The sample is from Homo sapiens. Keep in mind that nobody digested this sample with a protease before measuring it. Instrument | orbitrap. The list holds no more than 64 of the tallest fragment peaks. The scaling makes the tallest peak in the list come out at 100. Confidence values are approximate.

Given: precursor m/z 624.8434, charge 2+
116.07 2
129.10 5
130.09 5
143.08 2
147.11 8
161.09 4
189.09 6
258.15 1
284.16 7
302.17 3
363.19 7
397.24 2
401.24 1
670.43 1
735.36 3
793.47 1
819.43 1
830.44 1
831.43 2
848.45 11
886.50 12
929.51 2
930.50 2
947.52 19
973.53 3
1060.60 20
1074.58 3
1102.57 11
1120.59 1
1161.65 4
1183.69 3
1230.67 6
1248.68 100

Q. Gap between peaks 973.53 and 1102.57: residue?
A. With a residue mass of 129.04, glutamate (E) matches the gap of 129.04.

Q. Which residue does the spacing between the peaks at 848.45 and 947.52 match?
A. The distance between the peaks is 99.07, which fits the residue mass of valine (V), 99.07.

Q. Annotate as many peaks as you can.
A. {"y1 +K": 147.11, "y3 +SE": 363.19, "y6 +RTD": 735.36, "y7 +L": 848.45, "y8 +V": 947.52, "y9 +I": 1060.60, "y10 +T": 1161.65, "b2 +ST": 189.09, "b3 +I": 302.17, "b4 +V": 401.24, "b6 +LR": 670.43, "b8 +TD": 886.50, "b9 +S": 973.53, "b10 +E": 1102.57, "y1-H2O": 129.10, "y1-NH3": 130.09, "y2-H2O": 258.15, "y7-H2O": 830.44, "y7-NH3": 831.43, "y8-H2O": 929.51, "y8-NH3": 930.50, "b3-H2O": 284.16, "a2": 161.09, "a10": 1074.58, "precursor": 1248.68}

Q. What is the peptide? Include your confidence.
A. STIVLRTDSEK
Confidence: 99%